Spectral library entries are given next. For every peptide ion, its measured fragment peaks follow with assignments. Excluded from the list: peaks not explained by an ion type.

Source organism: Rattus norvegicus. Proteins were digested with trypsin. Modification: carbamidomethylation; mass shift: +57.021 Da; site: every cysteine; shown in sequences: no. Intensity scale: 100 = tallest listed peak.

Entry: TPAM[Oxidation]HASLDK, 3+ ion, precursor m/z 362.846
110.071 100 imm(H)
129.102 75 y1-H2O
130.086 50 y1-NH3
147.112 54 y1
171.112 13 a2
199.107 7 b2
244.128 7 y2-H2O
262.139 32 y2
316.131 8 internal-PAM[Oxidation]
335.678 21 y6++
356.137 7 internal-AM[Oxidation]H
375.222 7 y3
453.189 8 internal-PAM[Oxidation]H
462.254 17 y4
533.291 22 y5
670.351 15 y6
Conf.: 99%